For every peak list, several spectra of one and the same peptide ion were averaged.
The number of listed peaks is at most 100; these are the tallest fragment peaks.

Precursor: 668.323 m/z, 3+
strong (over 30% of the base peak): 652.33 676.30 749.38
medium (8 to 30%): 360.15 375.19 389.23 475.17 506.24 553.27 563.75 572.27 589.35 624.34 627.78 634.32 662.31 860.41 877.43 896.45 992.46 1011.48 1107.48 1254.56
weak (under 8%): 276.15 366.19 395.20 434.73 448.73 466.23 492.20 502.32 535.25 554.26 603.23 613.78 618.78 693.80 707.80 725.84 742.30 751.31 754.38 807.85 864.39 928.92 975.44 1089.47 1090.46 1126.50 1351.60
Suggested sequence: KEHASVPFDDQC(cam)SILEK - 99%
Modifications: carbamidomethylation on C12 | Molecular formula: C86H135N23O30S | Share of listed intensity explained: 87%
Fragment matches:
mz,ion
276.15,y2
389.23,y3
502.32,y4
589.35,y5
877.43,y7
992.46,y8
1107.48,y9
1351.60,y11
676.30,y11(2+)
725.84,y12(2+)
395.20,b3
466.23,b4
553.27,b5
652.33,b6
375.19,b7(2+)
896.45,b8
448.73,b8(2+)
1011.48,b9
506.24,b9(2+)
1126.50,b10
563.75,b10(2+)
1254.56,b11
627.78,b11(2+)
707.80,b12(2+)
751.31,b13(2+)
807.85,b14(2+)
864.39,b15(2+)
928.92,b16(2+)
860.41,y7-17
975.44,y8-17
1089.47,y9-18
1090.46,y9-17
535.25,b5-18
634.32,b6-18
366.19,b7-18(2+)
618.78,b11-18(2+)
742.30,b13-18(2+)
624.34,a6
662.31,p-18(3+)
360.15,internal PFD
475.17,internal PFDD
603.23,internal PFDDQ

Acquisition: Source species: Zea mays. Fragmented using CID.